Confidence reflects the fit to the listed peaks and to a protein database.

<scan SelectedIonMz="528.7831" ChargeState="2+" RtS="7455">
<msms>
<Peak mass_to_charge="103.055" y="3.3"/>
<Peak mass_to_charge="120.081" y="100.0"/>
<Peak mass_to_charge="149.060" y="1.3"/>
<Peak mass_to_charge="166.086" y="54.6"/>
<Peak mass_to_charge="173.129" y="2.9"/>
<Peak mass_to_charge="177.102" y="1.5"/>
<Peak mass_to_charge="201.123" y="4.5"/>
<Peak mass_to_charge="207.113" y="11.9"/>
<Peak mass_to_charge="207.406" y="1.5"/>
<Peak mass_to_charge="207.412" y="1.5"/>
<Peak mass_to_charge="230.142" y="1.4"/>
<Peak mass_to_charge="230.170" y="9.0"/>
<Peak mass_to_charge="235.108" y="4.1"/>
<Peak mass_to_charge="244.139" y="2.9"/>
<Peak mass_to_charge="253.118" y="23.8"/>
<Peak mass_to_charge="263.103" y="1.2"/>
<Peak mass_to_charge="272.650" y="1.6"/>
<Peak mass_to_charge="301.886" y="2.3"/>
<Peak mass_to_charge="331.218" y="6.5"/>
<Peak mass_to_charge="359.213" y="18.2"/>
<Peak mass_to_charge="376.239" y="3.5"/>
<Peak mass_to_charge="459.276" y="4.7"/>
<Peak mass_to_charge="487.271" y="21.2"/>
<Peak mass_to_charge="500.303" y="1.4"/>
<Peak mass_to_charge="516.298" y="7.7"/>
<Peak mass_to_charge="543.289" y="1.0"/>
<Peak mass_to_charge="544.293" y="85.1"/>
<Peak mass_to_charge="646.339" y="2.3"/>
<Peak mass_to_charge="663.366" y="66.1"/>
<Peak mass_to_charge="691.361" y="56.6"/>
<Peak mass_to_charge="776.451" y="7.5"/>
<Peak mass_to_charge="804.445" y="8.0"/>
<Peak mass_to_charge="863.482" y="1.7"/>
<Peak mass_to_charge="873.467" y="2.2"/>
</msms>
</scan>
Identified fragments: immonium F = 120.081, b3 = 544.293, a4 = 663.366, b4 = 691.361, y1 = 166.086, y2 = 253.118, b2 = 487.271, b1 = 359.213, intact tag = 230.170, b5 = 804.445, a3 = 516.298, a5 = 776.451, a1 = 331.218, a2 = 459.276, int. LS = 201.123, y2-H2O = 235.108, int. LS-CO = 173.129, b6-H2O = 873.467
First choice: [TMT6plex]-EQGFLSF (prob. 99%)
Molecular formula: C47[13C]4H74N9[15N]O14; Theoretical neutral mass: 1055.5491 Da; Precursor mass error: +2.5 ppm; Intensity explained: 92%; Bonds covered: 6 of 6; Protein match: ADP/ATP translocase 1 (Slc25a4, P48962); Protein positions: 64-70; Neutral mass: 1055.552 Da; Peptide ends: one end was not made by the enzyme

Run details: The origin of the sample is Mus musculus. Conditions of this sample: material: heart; mixed conditions: sexes and strains or genotypes in one TMT set; fraction: 3. Proteins were cut into peptides with trypsin. Instrument = Q Exactive HF; fragmentation = HCD.